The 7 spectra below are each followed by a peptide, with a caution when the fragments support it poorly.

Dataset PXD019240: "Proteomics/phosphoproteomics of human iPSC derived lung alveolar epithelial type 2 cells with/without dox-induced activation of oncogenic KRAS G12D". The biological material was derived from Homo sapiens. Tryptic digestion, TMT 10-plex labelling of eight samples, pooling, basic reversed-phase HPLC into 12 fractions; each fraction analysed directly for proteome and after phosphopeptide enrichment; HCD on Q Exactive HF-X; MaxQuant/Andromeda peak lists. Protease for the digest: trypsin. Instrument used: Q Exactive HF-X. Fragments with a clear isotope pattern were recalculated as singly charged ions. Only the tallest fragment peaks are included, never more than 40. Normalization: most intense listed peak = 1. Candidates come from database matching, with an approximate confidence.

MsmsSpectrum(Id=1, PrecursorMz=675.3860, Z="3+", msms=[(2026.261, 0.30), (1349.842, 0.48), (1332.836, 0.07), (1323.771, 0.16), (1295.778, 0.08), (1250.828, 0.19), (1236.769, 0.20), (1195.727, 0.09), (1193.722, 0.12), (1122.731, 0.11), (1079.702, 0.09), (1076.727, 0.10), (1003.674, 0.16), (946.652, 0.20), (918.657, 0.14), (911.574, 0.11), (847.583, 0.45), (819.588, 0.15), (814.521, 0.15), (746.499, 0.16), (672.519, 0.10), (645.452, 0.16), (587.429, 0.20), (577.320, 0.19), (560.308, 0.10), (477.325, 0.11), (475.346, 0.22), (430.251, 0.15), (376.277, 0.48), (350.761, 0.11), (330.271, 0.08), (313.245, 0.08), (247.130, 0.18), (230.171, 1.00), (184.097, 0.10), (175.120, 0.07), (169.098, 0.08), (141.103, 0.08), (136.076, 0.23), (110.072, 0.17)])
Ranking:
- SNDK[TMT6plex]VYENVTGLVK[TMT6plex], 80%
Peak assignments:
y1 376.277
y2 475.346
y4 645.452
y5 746.499
imm. Y 136.076
tag ion 230.171

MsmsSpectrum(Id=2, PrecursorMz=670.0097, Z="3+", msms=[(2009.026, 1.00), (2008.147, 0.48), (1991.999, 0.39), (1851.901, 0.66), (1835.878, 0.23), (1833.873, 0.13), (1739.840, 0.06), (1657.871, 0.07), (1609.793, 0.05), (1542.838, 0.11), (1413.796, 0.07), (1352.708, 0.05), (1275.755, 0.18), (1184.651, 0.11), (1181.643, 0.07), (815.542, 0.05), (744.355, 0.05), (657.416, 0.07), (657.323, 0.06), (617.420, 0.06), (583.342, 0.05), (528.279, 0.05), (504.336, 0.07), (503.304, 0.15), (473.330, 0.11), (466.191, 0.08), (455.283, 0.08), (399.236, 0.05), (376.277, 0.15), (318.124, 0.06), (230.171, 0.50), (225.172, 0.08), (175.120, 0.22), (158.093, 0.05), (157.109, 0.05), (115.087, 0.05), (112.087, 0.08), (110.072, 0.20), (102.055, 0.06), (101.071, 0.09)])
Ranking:
- RLEEESAQLK[TMT6plex]EMC[Carbamidomethyl]R, 99%
Mass error: -0.4 ppm
Cleavages seen: 7 of 13
Peak assignments:
y1 175.120
y3 466.191
y11 1609.793
b3 399.236
b4 528.279
b5 657.323
b6 744.355
b10 1413.796
b11 1542.838
y1-H2O 157.109
y1-NH3 158.093
y2-NH3 318.124
imm. Q 101.071
imm. E 102.055
imm. R-NH3 112.087
tag ion 230.171

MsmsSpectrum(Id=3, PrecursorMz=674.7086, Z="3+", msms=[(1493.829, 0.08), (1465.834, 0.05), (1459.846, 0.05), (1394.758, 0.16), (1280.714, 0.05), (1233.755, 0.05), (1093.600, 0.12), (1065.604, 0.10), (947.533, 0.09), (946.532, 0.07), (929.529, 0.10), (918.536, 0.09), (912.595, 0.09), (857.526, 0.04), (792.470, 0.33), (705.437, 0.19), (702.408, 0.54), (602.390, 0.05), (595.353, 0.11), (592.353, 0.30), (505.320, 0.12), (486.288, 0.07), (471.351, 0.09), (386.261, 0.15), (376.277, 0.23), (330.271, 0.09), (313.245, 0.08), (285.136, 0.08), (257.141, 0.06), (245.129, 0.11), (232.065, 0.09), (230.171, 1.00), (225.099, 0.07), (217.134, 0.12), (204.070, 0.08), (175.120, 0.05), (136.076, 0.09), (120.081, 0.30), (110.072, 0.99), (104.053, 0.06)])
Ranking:
- [TMT6plex]-MIK[Succinyl]PFFHSLSEK[TMT6plex], 90%
Mass error: -1.1 ppm
Cleavages seen: 8 of 11
Peak assignments:
y1 376.277
y2 505.320
y3 592.353
y4 705.437
y5 792.470
y6 929.529
b3 702.408
b5 946.532
b6 1093.600
a5 918.536
a6 1065.604
internal PF-CO 217.134
internal HS 225.099
internal PF 245.129
internal FH-CO 257.141
internal FH 285.136
imm. M 104.053
imm. H 110.072
imm. F 120.081
tag ion 230.171

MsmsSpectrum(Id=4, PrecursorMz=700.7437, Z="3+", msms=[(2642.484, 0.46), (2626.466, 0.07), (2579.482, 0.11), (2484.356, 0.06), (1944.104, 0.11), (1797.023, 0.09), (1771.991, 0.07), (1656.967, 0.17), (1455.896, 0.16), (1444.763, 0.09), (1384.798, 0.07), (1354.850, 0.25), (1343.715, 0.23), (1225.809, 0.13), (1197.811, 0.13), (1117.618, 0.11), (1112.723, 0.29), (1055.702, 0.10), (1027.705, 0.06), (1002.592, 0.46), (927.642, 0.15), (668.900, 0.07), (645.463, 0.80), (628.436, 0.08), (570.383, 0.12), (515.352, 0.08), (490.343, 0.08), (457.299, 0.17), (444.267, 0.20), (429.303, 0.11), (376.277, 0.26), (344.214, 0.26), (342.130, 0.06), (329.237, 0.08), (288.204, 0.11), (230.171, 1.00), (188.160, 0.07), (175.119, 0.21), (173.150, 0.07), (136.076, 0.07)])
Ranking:
- [TMT6plex]-VN[Deamidated]GK[TMT6plex]AGNLGGGVVTIER, 50%
Peak assignments:
y1 175.119
y15 1656.967
y16 1771.991
b1 329.237
b2 444.267
b11 1384.798
tag ion 230.171

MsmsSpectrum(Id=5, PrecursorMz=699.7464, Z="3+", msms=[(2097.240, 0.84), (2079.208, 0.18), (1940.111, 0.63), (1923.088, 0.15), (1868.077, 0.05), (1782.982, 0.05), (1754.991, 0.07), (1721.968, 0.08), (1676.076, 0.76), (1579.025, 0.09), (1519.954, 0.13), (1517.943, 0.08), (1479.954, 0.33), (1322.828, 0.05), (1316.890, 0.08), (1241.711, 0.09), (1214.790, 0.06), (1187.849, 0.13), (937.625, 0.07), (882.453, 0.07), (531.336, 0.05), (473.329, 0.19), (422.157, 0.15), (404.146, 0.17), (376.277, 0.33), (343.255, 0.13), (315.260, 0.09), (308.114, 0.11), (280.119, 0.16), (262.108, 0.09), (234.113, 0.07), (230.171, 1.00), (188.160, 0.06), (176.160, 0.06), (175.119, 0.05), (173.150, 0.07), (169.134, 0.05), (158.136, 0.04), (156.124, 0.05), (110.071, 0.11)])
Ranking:
- [TMT6plex]-LTSLNVK[TMT6plex]YNNDK[TMT6plex] isolated at M+1, 40%
Peak assignments:
y1 376.277
y5 882.453
b1 343.255
b3 531.336
b7 1214.790
a1 315.260
tag ion 230.171

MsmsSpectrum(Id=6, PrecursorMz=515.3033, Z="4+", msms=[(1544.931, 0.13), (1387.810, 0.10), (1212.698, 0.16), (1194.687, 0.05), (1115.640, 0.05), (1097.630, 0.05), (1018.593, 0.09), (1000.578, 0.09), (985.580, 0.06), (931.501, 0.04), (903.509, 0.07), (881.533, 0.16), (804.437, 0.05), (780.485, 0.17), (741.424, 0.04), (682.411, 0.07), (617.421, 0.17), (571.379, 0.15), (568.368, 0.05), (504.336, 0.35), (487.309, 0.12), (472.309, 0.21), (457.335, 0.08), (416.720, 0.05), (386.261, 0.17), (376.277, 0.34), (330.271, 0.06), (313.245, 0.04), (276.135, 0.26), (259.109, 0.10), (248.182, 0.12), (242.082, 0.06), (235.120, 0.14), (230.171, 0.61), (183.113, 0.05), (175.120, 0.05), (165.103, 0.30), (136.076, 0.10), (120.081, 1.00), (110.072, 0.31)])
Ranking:
- FQVK[TMT6plex]NPPHTYIQK[TMT6plex], 99%
Mass error: +0.6 ppm
Cleavages seen: 9 of 12
Peak assignments:
y1 376.277
y2 504.336
y3 617.421
y4 780.485
y5 881.533
y6 1018.593
y7 1115.640
y8 1212.698
b2 276.135
y2-NH3 487.309
y6-H2O 1000.578
y7-H2O 1097.630
y8-H2O 1194.687
b2-NH3 259.109
internal PH 235.120
internal VK[TMT6plex] 457.335
internal K[TMT6plex]N 472.309
internal VK[TMT6plex]N 571.379
imm. H 110.072
imm. F 120.081
imm. Y 136.076
tag ion 230.171

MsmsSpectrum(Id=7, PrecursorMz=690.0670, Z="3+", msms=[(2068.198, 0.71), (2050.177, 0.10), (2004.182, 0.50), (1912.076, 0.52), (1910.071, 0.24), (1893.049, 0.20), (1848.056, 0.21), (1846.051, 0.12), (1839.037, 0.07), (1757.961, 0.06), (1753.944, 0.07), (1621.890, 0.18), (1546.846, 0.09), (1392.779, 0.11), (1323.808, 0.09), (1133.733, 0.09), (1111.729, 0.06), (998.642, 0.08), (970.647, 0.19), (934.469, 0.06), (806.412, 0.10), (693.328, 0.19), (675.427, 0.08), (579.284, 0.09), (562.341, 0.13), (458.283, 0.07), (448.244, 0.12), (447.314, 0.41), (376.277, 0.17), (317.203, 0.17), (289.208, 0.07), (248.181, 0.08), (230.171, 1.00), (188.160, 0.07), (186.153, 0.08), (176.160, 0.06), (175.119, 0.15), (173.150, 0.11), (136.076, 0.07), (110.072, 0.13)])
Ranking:
- [TMT6plex]-SMMNLQTK[TMT6plex]IDAK[TMT6plex] isolated at M+1, 99%
Cleavages seen: 10 of 11
Peak assignments:
y1 376.277
y2 447.314
y3 562.341
y4 675.427
y6 1133.733
b1 317.203
b2 448.244
b3 579.284
b4 693.328
b5 806.412
b6 934.469
b8 1392.779
a1 289.208
tag ion 230.171